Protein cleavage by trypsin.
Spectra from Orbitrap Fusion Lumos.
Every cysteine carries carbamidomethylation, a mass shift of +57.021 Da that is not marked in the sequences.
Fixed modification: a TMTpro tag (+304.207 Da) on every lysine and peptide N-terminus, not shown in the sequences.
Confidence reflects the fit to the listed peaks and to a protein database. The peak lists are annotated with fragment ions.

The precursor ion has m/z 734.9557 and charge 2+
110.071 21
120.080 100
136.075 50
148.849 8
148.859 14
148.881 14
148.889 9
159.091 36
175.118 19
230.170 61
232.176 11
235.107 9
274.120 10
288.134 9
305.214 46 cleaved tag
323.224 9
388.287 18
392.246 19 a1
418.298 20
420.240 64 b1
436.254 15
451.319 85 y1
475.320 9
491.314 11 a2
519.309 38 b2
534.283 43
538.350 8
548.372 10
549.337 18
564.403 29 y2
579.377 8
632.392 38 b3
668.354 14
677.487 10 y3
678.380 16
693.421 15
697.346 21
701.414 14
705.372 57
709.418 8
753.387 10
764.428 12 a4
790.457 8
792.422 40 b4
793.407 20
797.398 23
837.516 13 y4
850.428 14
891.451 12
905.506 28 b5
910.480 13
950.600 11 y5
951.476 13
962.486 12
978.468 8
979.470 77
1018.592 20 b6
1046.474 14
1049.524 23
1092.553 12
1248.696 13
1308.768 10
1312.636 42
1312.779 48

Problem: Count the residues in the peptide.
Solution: A total of 7 residues.

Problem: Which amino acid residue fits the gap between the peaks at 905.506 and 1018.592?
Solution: Taking the difference yields 113.086, in agreement with leucine or isoleucine (L/I), residue mass 113.084.

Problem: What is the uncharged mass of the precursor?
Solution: Mass (neutral) 1467.897 Da, computed as (m/z − 1.00728) × 2.

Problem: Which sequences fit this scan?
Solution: DVLCLIK
Est. probability: 99%

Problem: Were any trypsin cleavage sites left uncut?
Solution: No missed cleavages.

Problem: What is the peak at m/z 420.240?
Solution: m/z 420.240: b1, the first residue (D), charge 1+.

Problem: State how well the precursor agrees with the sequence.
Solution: Theory gives m/z 734.9563; the error is then -0.8 ppm.